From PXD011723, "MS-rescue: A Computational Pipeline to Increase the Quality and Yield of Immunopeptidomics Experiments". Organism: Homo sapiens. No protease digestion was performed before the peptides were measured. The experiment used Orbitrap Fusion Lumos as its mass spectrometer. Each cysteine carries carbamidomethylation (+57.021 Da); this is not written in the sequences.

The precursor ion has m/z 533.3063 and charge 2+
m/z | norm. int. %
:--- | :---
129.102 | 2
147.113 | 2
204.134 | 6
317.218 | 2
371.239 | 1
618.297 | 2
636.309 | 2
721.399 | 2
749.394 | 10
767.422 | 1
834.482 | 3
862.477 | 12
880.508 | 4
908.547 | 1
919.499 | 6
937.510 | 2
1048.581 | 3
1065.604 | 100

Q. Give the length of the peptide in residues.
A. The peptide has 9 residues.

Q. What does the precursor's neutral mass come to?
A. That works out to 1064.598 Da: (m/z − 1.00728) × 2.

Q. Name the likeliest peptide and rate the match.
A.
1) RQYTSLLGK - 99%

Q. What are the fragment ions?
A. 1065.604 (prec), 862.477 (b7), 749.394 (b6), 204.134 (y2), 919.499 (b8), 834.482 (a7), 636.309 (b5), 129.102 (y1-H2O), 317.218 (y3), 147.113 (y1), 721.399 (a6), 618.297 (b5-H2O)

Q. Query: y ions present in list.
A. y1, y2 and y3.